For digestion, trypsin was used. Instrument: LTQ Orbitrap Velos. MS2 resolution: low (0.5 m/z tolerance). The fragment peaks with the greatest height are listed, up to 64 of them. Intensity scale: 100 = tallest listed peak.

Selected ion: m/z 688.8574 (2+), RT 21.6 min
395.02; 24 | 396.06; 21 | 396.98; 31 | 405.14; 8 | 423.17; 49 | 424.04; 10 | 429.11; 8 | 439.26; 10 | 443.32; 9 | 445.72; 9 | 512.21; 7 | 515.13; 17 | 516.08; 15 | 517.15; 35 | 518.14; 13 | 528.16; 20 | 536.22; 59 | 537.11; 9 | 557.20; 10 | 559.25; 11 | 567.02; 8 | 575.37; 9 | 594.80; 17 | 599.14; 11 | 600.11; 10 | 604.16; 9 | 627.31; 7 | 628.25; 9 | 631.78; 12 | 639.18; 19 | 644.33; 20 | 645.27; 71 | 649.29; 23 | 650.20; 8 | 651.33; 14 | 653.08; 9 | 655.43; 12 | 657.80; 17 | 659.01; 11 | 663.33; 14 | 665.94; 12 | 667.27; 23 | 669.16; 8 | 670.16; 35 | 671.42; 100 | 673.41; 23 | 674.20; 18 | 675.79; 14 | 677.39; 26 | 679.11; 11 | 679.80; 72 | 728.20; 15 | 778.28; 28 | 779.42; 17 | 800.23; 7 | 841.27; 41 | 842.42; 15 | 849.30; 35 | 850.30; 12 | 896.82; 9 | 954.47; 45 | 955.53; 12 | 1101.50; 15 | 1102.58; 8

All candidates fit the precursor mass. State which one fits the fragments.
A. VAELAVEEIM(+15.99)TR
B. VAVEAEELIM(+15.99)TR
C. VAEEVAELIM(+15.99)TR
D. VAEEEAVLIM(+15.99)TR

The answer is C. Matched b and y ions stand at 7 for A, 11 for B, 14 for C and 10 for D.

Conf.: almost certain
What each peak is: 423.17 -> y3, 536.22 -> y4, 649.29 -> y5, 778.28 -> y6, 849.30 -> y7, 429.11 -> b4, 528.16 -> b5, 599.14 -> b6, 728.20 -> b7, 841.27 -> b8, 954.47 -> b9, 1101.50 -> b10, 405.14 -> y3-H2O, 679.80 -> precursor-H2O 2+, 424.04 -> y3 iso1, 537.11 -> y4 iso1, 650.20 -> y5 iso1, 779.42 -> y6 iso1, 842.42 -> b8 iso1, 850.30 -> y7 iso1, 955.53 -> b9 iso1, 1102.58 -> b10 iso1